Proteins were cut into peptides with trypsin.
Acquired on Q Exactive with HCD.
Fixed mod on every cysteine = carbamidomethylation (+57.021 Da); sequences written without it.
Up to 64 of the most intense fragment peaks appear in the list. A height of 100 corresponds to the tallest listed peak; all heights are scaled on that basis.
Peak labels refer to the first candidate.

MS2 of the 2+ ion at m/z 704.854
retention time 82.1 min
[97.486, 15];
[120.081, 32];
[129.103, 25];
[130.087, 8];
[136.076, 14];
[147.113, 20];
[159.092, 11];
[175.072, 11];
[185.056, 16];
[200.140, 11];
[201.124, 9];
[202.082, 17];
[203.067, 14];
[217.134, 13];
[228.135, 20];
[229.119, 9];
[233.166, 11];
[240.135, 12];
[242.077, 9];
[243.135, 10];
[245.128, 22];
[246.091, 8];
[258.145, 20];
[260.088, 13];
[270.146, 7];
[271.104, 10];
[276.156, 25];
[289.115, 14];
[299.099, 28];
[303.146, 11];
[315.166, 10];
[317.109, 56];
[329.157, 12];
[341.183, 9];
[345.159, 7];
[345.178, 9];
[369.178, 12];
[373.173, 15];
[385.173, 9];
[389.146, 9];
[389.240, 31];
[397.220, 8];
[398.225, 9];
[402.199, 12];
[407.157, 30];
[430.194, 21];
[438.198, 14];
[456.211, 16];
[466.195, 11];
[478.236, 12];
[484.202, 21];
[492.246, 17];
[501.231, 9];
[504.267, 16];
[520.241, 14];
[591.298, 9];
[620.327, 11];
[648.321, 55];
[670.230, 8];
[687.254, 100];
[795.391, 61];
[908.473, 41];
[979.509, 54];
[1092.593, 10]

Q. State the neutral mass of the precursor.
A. The m/z less the proton mass (1.00728), all multiplied by 2, is 1407.693 Da.

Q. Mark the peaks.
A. 147.113 [y1], 276.156 [y2], 389.240 [y3], 504.267 [y4], 591.298 [y5], 648.321 [y6], 795.391 [y7], 908.473 [y8], 979.509 [y9], 1092.593 [y10], 203.067 [b2], 317.109 [b3], 430.194 [b4], 501.231 [b5], 129.103 [y1-H2O], 130.087 [y1-NH3], 258.145 [y2-H2O], 185.056 [b2-H2O], 299.099 [b3-H2O], 484.202 [b5-NH3], 175.072 [a2], 289.115 [a3], 402.199 [a4], 200.140 [internal-NL-CO], 201.124 [internal-DI-CO], 202.082 [internal-SN], 228.135 [internal-NL], 229.119 [internal-DI], 242.077 [internal-GSD-H2O], 243.135 [internal-IE], 260.088 [internal-GSD], 315.166 [internal-SNL], 373.173 [internal-GSDI], 407.157 [internal-FGSD], 120.081 [imm(F)]

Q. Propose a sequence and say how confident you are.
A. DSNLALFGSDIEK (prob. 99%)

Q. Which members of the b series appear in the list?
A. b2, b3, b4 and b5.